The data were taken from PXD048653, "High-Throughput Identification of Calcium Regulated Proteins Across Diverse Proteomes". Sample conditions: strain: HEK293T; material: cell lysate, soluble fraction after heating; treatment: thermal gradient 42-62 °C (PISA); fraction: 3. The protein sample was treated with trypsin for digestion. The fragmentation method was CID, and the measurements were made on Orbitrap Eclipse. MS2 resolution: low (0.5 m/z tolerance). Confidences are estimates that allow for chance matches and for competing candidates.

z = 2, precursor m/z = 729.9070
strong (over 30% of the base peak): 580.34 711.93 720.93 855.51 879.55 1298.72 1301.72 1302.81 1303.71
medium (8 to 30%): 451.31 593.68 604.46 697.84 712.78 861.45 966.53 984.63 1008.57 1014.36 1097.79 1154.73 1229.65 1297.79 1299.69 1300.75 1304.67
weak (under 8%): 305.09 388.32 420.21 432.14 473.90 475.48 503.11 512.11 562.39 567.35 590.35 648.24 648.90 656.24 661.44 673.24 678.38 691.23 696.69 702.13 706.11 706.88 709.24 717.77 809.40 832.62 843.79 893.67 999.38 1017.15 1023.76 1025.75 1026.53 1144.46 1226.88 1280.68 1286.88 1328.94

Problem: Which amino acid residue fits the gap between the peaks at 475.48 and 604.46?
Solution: Difference 128.98, in line with glutamate (E) (residue mass 129.04).

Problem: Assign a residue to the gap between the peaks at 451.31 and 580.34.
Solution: Gap 129.03: glutamate (E), residue mass 129.04.

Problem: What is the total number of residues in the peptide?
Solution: 7 residues.

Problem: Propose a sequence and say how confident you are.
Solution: [TMTpro]-GLEGW[Dioxidation]EK[TMTpro] (0.90)

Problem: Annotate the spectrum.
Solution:
451.31	y1
475.48	b2
562.39	y2-H2O
580.34	y2
604.46	b3
661.44	b4
720.93	p-H2O^2+
855.51	y4
861.45	b5-H2O
879.55	b5
966.53	y5-H2O
984.63	y5
1008.57	b6
1097.79	y6